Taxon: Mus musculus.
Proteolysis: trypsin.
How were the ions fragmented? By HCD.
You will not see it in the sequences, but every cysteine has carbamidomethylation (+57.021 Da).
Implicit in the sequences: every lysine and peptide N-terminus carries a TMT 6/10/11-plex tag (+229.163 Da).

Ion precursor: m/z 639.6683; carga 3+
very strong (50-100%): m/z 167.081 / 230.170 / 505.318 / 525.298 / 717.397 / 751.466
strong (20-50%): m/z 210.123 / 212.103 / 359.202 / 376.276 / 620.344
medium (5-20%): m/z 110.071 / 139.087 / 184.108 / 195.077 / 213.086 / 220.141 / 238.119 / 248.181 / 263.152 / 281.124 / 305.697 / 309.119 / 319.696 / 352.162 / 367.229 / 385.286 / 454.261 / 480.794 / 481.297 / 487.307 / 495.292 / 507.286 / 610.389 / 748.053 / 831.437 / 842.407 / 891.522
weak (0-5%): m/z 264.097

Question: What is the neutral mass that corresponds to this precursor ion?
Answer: With 1.00728 as the proton mass, (m/z − 1.00728) × 3 = 1915.983 Da.

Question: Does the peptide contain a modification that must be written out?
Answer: Yes, it carries phosphorylation on S7.

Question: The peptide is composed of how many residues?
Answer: Length: 13 residues.

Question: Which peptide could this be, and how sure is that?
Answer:
1. HSAILAS[+79.9663]PNPDEK (0.99)

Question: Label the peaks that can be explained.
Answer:
mz,ion
110.071,Imm-H
184.108,int PN-CO
212.103,int PN
213.086,int PD
230.170,intact tag
263.152,b3++
319.696,b4++
359.202,y4++
367.229,b1
376.276,y1
454.261,b2
487.307,y2-H2O
505.318,y2
507.286,b3-H2O
525.298,b3
620.344,y3
717.397,y4
751.466,b5
831.437,y5
891.522,b7-H3PO4

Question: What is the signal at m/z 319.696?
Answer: Ion: b4++. m/z: 319.696. Corresponds to the first 4 residues (HSAI), charge 2+.

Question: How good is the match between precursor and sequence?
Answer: The error is +1.1 ppm relative to the theoretical m/z of 639.6676.